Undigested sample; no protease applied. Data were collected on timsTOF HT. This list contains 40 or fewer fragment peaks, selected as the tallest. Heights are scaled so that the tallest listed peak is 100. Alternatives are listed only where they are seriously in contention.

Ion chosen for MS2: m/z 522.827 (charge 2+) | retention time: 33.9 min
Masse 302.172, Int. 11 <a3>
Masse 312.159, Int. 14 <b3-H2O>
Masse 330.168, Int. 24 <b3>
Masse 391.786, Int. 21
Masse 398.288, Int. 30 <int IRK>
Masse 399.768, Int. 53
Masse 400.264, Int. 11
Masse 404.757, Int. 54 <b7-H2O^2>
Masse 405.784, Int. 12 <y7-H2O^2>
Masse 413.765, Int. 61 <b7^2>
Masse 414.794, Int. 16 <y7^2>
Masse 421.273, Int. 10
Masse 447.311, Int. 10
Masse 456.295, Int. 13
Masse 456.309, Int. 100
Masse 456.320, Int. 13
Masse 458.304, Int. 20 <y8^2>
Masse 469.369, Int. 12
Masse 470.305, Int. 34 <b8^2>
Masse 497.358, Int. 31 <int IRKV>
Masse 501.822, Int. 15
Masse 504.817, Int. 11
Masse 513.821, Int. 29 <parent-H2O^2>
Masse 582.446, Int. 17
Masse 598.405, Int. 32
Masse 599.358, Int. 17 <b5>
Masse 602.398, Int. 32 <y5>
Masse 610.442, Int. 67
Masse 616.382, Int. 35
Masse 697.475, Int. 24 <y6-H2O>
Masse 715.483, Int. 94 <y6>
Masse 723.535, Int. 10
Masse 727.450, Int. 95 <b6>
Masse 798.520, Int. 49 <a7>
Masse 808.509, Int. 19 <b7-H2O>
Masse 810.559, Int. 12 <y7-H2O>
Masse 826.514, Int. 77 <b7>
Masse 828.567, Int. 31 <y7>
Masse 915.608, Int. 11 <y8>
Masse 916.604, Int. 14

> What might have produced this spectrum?
[+42.0106]-SSIIRKVIS
P(correct): 99%

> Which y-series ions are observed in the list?
y5, y6, y7 and y8.

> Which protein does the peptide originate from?
2-iminobutanoate/2-iminopropanoate deaminase (Rida, P52760), residues 2 to 10.

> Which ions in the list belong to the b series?
b3, b5, b6, b7 and b8.

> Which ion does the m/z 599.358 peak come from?
That peak, m/z 599.358, is b5: the first 5 residues (SSIIR), charge 1+.